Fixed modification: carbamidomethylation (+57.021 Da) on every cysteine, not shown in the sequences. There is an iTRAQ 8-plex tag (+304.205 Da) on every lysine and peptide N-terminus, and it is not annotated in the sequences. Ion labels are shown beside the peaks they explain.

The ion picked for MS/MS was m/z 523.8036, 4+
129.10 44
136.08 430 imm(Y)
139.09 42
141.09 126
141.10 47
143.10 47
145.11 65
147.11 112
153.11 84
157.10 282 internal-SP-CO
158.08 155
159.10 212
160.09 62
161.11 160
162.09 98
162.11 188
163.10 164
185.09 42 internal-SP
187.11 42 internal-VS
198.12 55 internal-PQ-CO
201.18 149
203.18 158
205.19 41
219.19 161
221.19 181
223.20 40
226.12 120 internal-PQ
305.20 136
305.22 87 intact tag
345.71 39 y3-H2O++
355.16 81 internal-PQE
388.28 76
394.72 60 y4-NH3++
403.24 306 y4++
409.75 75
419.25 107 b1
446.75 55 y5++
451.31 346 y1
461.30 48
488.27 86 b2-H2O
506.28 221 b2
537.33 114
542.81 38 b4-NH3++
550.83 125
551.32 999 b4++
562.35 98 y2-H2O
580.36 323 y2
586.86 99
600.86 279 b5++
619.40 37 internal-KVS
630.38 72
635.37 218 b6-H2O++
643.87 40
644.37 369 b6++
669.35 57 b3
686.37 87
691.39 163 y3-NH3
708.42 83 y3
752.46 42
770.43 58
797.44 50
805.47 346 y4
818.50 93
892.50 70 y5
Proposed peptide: NSYKVSPQEK (very high)
Calculated mass: 2091.2092 Da
Precursor error: -11.4 ppm
Explained intensity: 61%
Observed mass: 2091.185 Da
Residues whose order the peaks leave open: none

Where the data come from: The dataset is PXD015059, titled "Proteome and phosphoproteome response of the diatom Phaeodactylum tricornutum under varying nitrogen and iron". Organism: Phaeodactylum tricornutum. Sample details: material: cells; fraction: fraction 2. Acquisition was done on LTQ Orbitrap Velos.